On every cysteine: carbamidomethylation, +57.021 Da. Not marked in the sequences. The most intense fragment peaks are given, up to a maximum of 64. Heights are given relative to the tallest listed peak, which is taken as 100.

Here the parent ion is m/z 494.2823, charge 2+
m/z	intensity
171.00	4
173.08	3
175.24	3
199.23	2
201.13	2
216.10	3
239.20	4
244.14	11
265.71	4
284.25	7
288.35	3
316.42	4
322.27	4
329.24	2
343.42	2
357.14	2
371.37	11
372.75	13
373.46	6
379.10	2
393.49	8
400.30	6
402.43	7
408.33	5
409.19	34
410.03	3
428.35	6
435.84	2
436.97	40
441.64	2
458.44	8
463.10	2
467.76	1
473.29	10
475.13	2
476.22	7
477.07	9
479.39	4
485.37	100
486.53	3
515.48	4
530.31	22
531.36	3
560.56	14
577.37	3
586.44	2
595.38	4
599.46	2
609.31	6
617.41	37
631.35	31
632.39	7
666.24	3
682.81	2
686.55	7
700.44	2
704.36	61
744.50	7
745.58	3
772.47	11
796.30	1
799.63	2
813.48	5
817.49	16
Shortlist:
1. GIISGSANIR: 0.99
Modifications: none; Calculated mass: 986.5509 Da; Error: -0.9 ppm; Explained intensity: 53%; Bond coverage: 8 of 9; Protein match: Pectate lyase A like protein (HYQ45_011262, A0A8I2ZH77); Taxon: Verticillium longisporum; Neutral mass: 986.550 Da
Identified fragments: y1+ (175.24), b3+ (284.25), y2+ (288.35), b4+ (371.37), y3+ (402.43), y8++ (409.19), b5+ (428.35), y4+ (473.29), parent-H2O++ (485.37), b6+ (515.48), y5+ (560.56), b7+ (586.44), y6-H2O+ (599.46), y6+ (617.41), b8+ (700.44), y7+ (704.36), b9+ (813.48), y8+ (817.49)

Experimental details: Sample origin: Verticillium longisporum. Conditions of this sample: strain: Vl43; material: culture supernatant (exoproteome); medium: simulated xylem medium; time: 4 days in test medium after 4 days pre-culture. Proteolysis: trypsin. Fragment spectra were generated by CID and measured on LTQ Orbitrap Velos. Low-resolution MS/MS; allow 0.5 m/z on fragment masses.